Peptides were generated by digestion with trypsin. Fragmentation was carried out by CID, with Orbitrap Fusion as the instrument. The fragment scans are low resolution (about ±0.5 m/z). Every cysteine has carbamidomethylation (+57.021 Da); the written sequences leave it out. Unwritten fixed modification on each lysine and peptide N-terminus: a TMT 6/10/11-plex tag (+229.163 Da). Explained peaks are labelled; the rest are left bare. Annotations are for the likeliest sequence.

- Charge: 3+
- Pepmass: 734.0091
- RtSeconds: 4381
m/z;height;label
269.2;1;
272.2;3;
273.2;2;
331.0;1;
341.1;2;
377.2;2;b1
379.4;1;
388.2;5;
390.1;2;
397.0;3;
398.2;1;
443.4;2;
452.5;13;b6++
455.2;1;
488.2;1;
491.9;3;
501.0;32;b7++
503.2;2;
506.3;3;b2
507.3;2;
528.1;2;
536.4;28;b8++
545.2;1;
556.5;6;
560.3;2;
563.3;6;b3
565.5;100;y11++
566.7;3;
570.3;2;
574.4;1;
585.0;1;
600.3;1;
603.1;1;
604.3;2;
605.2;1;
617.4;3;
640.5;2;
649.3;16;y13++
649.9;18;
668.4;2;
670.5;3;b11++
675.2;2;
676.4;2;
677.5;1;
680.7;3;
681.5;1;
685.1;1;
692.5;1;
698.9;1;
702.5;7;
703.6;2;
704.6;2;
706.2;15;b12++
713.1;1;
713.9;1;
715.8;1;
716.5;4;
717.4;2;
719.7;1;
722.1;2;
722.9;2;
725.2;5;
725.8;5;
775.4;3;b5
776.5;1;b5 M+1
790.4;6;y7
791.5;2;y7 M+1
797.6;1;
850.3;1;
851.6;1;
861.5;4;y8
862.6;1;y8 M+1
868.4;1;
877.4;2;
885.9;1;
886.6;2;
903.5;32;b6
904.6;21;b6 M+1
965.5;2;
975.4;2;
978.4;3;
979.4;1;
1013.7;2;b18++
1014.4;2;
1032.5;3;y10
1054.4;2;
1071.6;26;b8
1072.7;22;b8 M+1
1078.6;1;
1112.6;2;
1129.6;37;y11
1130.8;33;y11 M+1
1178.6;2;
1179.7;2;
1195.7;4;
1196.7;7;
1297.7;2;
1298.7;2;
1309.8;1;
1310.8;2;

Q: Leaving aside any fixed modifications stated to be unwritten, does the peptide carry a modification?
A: No, none to report.

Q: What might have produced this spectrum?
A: FEGPDQPAPGNADDDQAAR
Estimated confidence: 99%
Competing matches: none

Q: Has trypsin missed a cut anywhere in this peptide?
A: None.

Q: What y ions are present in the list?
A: y7, y8, y10, y11 and y13.

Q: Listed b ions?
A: b1, b2, b3, b5, b6, b7, b8, b11, b12 and b18.

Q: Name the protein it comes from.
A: RRM domain-containing protein (PAPYR_166, A0ABQ8V1I8), residues 772 to 790.